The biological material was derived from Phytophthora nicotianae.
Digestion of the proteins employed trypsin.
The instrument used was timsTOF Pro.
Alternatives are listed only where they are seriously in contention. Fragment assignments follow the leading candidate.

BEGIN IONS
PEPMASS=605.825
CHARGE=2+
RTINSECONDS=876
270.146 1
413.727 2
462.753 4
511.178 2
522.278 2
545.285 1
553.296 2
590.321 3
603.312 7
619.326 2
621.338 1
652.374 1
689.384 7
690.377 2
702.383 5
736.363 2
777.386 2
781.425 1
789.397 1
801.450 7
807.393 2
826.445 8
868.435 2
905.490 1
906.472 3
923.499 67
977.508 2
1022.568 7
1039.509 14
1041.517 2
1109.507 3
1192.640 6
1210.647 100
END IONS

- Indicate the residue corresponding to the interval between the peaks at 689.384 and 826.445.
  A difference of 137.061 is observed; it matches histidine (H), residue mass 137.059.

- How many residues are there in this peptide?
  It contains 12 residues.

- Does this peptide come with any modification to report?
  No, nothing to report.

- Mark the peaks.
  590.321 = y6, 689.384 = y7 +V, 826.445 = y8 +H, 413.727 = y8++, 923.499 = y9 +P, 1022.568 = y10 +V, 621.338 = b6, 736.363 = b7 +D, 906.472 = b9 +AV, 977.508 = b10 +A, 905.490 = y9-H2O, 270.146 = b3-H2O, 789.397 = b8-H2O, 1210.647 = precursor, 619.326 = internal PHVDAV

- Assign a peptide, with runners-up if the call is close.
  1) STVPHVDAVASK, probability 0.99

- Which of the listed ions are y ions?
  y6, y7, y8, y9 and y10.

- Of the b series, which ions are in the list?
  b6, b7, b9 and b10.